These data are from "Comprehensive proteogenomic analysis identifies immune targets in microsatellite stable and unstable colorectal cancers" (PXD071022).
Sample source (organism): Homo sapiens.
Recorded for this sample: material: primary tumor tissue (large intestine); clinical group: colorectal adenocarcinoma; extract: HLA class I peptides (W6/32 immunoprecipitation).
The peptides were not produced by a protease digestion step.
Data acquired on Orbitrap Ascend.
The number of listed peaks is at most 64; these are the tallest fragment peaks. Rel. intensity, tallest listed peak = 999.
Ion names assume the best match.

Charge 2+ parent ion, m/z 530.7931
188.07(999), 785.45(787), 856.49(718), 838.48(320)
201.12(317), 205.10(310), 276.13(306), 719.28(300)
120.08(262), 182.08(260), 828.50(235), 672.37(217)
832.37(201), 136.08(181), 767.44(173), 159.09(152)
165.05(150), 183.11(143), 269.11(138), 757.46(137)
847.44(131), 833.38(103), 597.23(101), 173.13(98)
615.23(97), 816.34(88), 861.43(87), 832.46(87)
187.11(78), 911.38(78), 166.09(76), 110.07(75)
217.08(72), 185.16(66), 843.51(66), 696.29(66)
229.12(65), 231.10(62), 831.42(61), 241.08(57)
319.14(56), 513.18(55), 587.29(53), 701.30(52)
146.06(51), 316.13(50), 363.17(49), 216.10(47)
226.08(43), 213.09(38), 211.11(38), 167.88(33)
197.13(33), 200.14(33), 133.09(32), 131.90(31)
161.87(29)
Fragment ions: b7 at 785.45; b8 at 856.49; b8-H2O at 838.48; a2 at 201.12; y1 at 205.10; y2 at 276.13; a8 at 828.50; b6 at 672.37; b7-H2O at 767.44; imm. W at 159.09; a7 at 757.46; y7 at 832.46; internal-SV at 187.11; b2 at 229.12; b2-H2O at 211.11
Matches:
  EVTRSVIAW, probability 95%
Modified residues: none
Molecular formula: C48H77N13O14
Theoretical neutral mass: 1059.5713 Da
Precursor mass error: +0.3 ppm
Explained intensity: 46%
Protein: C2 domain-containing protein 3 (C2CD3, Q4AC94)
Species: Homo sapiens